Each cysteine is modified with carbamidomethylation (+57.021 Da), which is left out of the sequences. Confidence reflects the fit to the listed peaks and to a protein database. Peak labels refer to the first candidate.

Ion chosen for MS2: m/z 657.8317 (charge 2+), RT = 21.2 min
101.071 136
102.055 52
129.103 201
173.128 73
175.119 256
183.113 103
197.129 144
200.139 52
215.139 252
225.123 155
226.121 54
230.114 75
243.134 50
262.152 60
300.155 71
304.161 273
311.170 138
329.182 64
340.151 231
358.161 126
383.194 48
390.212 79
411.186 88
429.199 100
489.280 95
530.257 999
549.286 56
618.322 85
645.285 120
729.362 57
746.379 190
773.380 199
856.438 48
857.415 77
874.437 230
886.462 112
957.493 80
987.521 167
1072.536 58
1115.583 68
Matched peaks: 175.119: y(1) +R, 304.161: y(2) +E, 530.257: y(4) +PE, 645.285: y(5) +D, 773.380: y(6) +K, 886.462: y(7) +I, 957.493: y(8) +A, 1072.536: y(9) +D, 243.134: b(2) +EL, 358.161: b(3) +D, 429.199: b(4) +A, 225.123: b(2)-H2O, 340.151: b(3)-H2O, 411.186: b(4)-H2O, 102.055: a(1), 215.139: a(2), 300.155: int LDA
Hits:
1) ELDAIKDPEER [99%]
Molecular formula: C55H91N15O22; Calculated monoisotopic mass: 1313.6463 Da; Error: +1.9 ppm; Cleavages seen: 8 of 10; Protein match: Carbonic anhydrase (ptca2, Q5W8G5); Residues: 181-191; Observed mass: 1313.649 Da
Probable co-eluting peptide: VTQLQQEVQSR/2 at m/z 658.35, with 262.152: y(2), 329.182: b(3), 390.212: y(3), 489.280: y(4), 618.322: y(5), 746.379: y(6), 874.437: y(7), 987.521: y(8), 1115.583: y(9)

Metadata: Source species: Phaeodactylum tricornutum. Experimental condition: strain: Pt1 CCMP2561; material: cells; time: 7 days. Digestion of the proteins employed trypsin. Instrument: Q Exactive HF; fragmentation: HCD.